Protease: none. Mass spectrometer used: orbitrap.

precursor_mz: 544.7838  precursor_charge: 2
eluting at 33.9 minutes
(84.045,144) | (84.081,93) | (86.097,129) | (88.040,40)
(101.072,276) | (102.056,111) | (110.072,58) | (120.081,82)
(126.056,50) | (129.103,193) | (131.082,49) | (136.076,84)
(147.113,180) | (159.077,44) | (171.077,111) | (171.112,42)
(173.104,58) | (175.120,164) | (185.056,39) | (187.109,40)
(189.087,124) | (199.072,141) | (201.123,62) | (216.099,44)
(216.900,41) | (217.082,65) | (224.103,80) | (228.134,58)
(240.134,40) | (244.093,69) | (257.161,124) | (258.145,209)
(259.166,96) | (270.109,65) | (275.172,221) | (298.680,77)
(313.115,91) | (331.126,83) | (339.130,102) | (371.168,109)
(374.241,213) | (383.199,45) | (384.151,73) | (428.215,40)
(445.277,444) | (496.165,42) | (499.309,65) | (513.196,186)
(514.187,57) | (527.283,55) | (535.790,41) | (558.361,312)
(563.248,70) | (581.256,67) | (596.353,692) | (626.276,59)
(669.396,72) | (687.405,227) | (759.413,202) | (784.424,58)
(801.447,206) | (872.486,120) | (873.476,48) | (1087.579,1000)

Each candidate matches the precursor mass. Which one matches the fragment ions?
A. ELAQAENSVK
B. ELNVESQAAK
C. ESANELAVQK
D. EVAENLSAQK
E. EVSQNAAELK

ESANELAVQK, labeled C. The matched b and y ions number 1 for A, 1 for B, 9 for C, 2 for D and 1 for E.

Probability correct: 0.99
Identified fragments:
84.045	immonium E-H2O
84.081	immonium K-NH3
86.097	immonium L/I
101.072	immonium Q
102.056	a1
129.103	y1-H2O
147.113	y1
189.087	a2
199.072	b2-H2O
217.082	b2
257.161	y2-H2O
258.145	y2-NH3
270.109	b3-H2O
275.172	y2
374.241	y3
384.151	b4-H2O
428.215	int. ANEL
445.277	y4
513.196	b5-H2O
558.361	y5
626.276	b6-H2O
669.396	y6-H2O
687.405	y6
784.424	y7-NH3
801.447	y7
872.486	y8